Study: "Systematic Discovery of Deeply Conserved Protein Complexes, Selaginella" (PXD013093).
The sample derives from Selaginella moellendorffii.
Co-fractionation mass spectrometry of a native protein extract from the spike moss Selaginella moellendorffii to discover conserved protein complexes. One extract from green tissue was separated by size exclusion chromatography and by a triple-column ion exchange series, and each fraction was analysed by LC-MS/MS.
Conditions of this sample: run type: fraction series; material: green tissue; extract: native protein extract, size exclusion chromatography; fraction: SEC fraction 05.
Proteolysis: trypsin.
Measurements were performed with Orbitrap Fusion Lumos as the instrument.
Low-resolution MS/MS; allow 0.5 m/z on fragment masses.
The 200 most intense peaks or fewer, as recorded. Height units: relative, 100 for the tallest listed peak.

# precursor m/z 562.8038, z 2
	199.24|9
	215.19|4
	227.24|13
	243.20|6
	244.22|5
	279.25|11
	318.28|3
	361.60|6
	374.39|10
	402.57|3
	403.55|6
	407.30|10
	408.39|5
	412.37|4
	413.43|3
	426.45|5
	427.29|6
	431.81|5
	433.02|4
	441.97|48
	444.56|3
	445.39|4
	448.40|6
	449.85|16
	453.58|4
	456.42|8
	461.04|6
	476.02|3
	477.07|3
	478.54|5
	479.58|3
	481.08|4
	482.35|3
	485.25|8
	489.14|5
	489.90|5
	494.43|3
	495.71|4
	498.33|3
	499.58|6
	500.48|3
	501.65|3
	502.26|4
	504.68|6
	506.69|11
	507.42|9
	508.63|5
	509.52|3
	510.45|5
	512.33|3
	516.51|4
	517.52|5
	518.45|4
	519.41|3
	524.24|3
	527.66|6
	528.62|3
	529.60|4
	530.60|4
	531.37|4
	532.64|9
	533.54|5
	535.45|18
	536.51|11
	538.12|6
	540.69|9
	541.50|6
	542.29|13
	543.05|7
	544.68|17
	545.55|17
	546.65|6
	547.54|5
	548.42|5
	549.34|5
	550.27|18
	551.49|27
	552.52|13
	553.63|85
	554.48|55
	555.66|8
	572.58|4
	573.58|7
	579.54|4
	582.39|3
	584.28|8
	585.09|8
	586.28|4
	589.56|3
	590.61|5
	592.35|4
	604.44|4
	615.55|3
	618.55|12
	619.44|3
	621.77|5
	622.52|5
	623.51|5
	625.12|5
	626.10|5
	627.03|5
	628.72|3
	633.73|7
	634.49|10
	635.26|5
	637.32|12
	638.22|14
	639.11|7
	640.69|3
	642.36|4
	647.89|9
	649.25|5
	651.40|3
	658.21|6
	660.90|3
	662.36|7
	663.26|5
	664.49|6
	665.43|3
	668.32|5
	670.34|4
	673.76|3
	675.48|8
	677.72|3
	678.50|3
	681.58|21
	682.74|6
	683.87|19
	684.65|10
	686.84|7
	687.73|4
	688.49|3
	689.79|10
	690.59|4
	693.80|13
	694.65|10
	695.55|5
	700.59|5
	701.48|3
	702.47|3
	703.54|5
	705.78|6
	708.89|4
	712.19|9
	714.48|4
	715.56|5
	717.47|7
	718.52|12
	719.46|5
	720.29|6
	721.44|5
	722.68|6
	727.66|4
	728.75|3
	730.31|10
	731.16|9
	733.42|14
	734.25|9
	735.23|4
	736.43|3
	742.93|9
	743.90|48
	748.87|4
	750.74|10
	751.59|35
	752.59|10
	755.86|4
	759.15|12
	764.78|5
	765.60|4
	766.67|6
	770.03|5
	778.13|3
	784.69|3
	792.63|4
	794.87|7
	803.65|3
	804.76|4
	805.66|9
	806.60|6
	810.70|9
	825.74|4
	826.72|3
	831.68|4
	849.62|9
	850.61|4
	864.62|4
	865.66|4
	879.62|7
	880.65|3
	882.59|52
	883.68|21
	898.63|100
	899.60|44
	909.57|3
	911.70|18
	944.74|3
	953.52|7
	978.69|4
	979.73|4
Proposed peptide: LIFSEGAPYK (0.95)
PTMs: none
Molecular formula: C54H81N11O15
Error: +1.5 ppm
Share of listed intensity explained: 23%
Bonds covered: 6 of 9
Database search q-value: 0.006
Species: Selaginella moellendorffii
Neutral mass: 1123.593 Da
Order not shown by the fragments: S4-E5, G6-A7, P8-Y9
Interpreted peaks: 199.24 is a2+; 227.24 is b2+; 374.39 is b3+; 407.30 is y3+; 449.85 is y8++; 506.69 is y9++; 535.45 is y5+; 553.63 is parent-H2O++; 718.52 is b7+; 719.46 is b7+ M+1; 751.59 is y7+; 752.59 is y7+ M+1; 898.63 is y8+; 899.60 is y8+ M+1; 978.69 is b9+